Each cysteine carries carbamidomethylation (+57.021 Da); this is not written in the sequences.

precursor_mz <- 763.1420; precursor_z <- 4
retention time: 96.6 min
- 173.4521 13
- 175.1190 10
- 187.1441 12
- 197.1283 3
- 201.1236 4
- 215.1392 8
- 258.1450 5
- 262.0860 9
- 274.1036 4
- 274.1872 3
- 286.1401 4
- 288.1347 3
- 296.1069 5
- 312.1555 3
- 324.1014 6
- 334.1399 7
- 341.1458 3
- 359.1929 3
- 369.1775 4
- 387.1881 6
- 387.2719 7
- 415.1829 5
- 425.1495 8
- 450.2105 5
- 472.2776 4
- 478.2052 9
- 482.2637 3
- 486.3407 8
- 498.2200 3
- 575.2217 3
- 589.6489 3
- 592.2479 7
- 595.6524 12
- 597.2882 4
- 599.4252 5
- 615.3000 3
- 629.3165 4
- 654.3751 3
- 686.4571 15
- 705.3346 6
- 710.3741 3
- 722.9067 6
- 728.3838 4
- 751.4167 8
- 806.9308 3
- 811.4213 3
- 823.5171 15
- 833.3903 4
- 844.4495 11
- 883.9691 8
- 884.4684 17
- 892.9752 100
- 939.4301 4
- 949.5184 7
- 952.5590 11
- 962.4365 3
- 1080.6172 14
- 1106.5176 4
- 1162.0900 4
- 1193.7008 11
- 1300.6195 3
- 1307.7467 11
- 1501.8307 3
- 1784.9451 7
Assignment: LTN(deam)GIEVTCYIPGEGHNLQEHSIVLVR
Est. probability: 98%
Modified residues: deamidation on N3 | Calculated monoisotopic mass: 3048.5339 Da | Error: +1.6 ppm | Intensity explained: 83% | Protein match: Small ribosomal subunit protein uS12 (rpsL, Q8RIL9) | Protein positions: 57-83 | Taxon: Fusobacterium nucleatum | Observed mass: 3048.539 Da | Residues the ladder does not order: L1-T2, N3-G4, I5-E6, T8-Y10, G13-E14
Ion assignments:
175.1190	y1 +R
274.1872	y2 +V
387.2719	y3 +L
486.3407	y4 +V
599.4252	y5 +I
686.4571	y6 +S
823.5171	y7 +H
952.5590	y8 +E
1080.6172	y9 +Q
1193.7008	y10 +L
1307.7467	y11 +N
654.3751	y11++
722.9067	y12++ +H
1501.8307	y13 +G
751.4167	y13++
844.4495	y15++ +GE
1784.9451	y16 +P
892.9752	y16++
595.6524	y16+++
949.5184	y17++ +I
215.1392	b2 +LT
387.1881	b4 +N(deam)G
629.3165	b6 +IE
728.3838	b7 +V
806.9308	y14-H2O++
883.9691	y16-H2O++
884.4684	y16-NH3++
197.1283	b2-H2O
312.1555	b3-H2O
369.1775	b4-H2O
710.3741	b7-H2O
811.4213	b8-H2O
187.1441	a2
359.1929	a4
201.1236	VT internal
262.0860	TC internal
274.1036	TN(deam)G internal
286.1401	N(deam)GI internal
296.1069	CY-CO internal
324.1014	CY internal
341.1458	PGEG internal
415.1829	N(deam)GIE internal
425.1495	TCY internal
478.2052	PGEGH internal
592.2479	PGEGHN internal

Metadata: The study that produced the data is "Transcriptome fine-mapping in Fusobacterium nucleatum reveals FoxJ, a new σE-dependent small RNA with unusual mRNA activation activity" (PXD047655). The sample analysed here came from Fusobacterium nucleatum subsp. nucleatum ATCC 23726. The sample: strain: ATCC 23726; material: cells; genome: NZ_CP028109.1. Digestion: trypsin. Instrument: Orbitrap Fusion (fragmentation by HCD).